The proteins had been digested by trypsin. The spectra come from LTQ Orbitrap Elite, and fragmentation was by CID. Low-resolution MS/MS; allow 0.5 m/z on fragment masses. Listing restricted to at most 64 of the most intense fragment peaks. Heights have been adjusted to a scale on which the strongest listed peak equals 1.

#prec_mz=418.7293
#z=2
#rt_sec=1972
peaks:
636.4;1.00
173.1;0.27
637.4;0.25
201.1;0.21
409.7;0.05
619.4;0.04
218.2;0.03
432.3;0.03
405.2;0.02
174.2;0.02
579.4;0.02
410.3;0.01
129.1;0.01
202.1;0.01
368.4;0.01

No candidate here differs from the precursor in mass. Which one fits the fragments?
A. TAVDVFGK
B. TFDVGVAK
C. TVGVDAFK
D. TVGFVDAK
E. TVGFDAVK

D
Totals of matched b and y ions: 2 for A, 3 for B, 4 for C, 8 for D and 6 for E.

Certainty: 99%
Peak assignments: 173.1 (a2); 201.1 (b2); 218.2 (y2); 405.2 (b4); 409.7 (precursor-H2O++); 432.3 (y4); 636.4 (y6); 637.4 (y6 isotope)